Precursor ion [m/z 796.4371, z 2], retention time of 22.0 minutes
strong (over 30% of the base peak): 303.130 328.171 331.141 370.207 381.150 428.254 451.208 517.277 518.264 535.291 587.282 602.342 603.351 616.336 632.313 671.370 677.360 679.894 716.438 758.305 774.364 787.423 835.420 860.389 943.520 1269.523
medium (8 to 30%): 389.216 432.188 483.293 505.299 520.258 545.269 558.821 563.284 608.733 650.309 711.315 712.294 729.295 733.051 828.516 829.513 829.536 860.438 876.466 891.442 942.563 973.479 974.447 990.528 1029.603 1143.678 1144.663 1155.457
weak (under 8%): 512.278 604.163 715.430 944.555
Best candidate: FSNTLSNLLPSISAK
Chance of being right: 90%
Modifications: none; Chemical formula: C71H118N18O23; Theoretical neutral mass: 1590.8617 Da; Mass error: -1.3 ppm; Share of listed intensity explained: 28%; Protein's organism: Saccharomyces cerevisiae; Observed mass: 1590.860 Da; Residues whose order the peaks leave open: F1-L5, S11-K15
Identified fragments:
internal-SNT 303.130
b3-H2O 331.141
internal-LSNL 428.254
b4-H2O 432.188
y5 505.299
a5 535.291
b5-H2O 545.269
b5 563.284
y6 602.342
b6-H2O 632.313
b6 650.309
y7 715.430
precursor-H2O²⁺ 787.423
y8 828.516
y9 942.563
b9 990.528
y10 1029.603

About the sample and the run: Species of origin: Saccharomyces cerevisiae. The sample: strain: BY4741; material: isolated vacuoles; genotype: vps35 deletion; time: stationary phase. Enzyme: trypsin. Measurements were performed with timsTOF Pro as the instrument.